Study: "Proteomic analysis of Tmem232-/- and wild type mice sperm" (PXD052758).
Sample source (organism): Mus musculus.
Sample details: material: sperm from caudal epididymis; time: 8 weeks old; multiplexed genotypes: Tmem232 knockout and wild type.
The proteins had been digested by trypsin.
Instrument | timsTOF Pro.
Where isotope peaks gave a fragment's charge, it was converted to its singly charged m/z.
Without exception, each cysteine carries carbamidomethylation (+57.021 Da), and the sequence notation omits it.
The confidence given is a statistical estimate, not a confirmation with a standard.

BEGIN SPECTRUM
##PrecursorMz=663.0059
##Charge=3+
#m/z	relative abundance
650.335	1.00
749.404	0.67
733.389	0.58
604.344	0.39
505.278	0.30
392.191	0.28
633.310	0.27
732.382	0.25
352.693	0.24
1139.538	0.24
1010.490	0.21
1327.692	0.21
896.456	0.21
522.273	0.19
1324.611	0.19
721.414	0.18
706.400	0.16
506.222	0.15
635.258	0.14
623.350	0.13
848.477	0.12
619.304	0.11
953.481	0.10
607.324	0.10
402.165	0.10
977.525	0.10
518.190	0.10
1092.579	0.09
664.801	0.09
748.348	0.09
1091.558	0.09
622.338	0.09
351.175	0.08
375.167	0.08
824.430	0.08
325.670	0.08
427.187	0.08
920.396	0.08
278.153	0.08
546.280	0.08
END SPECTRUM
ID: NVHK(carb)QVVEGGYEVLNMK (very likely)
Chemical formula: C86H139N25O27S | Theoretical neutral mass: 1985.9993 Da | Precursor error: -1.7 ppm | Backbone bonds with an ion: 13 of 16 | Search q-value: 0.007 | Protein match: L-lactate dehydrogenase C chain (Ldhc, P00342) | Position in protein: 229-245
Fragment ions: 278.153 y2, 325.670 b5^2+, 351.175 b3, 375.167 y3-NH3, 392.191 y3, 505.278 y4, 522.273 b4, 546.280 b10^2+, 604.344 y5, 619.304 b11-NH3^2+, 622.338 a5, 633.310 b5-NH3, 650.335 b5, 732.382 b6-NH3, 733.389 y6, 749.404 b6, 848.477 b7, 896.456 y7, 953.481 y8, 977.525 b8, 1010.490 y9, 1091.558 b10, 1139.538 y10